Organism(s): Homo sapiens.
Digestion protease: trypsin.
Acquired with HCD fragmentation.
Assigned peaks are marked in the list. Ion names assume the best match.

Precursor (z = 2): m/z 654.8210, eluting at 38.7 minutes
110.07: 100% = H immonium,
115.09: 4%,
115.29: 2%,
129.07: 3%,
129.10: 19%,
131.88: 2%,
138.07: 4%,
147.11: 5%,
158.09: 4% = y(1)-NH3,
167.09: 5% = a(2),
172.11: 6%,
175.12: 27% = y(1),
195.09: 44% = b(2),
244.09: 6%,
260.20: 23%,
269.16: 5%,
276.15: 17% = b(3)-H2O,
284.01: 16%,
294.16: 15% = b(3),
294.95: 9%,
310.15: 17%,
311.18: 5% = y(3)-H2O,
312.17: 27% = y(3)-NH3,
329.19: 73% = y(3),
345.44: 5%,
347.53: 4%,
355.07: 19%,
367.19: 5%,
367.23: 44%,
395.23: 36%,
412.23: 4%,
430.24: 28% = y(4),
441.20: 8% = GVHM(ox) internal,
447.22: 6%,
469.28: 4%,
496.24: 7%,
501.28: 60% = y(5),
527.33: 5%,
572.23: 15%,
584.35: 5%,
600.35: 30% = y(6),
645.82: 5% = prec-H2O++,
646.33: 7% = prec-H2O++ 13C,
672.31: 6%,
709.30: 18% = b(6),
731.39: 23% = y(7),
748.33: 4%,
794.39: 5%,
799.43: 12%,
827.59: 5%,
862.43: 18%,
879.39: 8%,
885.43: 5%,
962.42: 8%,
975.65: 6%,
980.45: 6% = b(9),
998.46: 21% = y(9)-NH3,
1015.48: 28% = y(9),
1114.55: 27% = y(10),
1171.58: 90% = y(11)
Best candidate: HGVHM(ox)MVATPGR
Chance of being right: 75%
Not ruled out: HGVH(ox)MMVATPGR (20%)
Too few site-determining ions to place the modification firmly.
From protein: Probable ATP-dependent RNA helicase DDX41 (DDX41, Q9UJV9)
Organism: Homo sapiens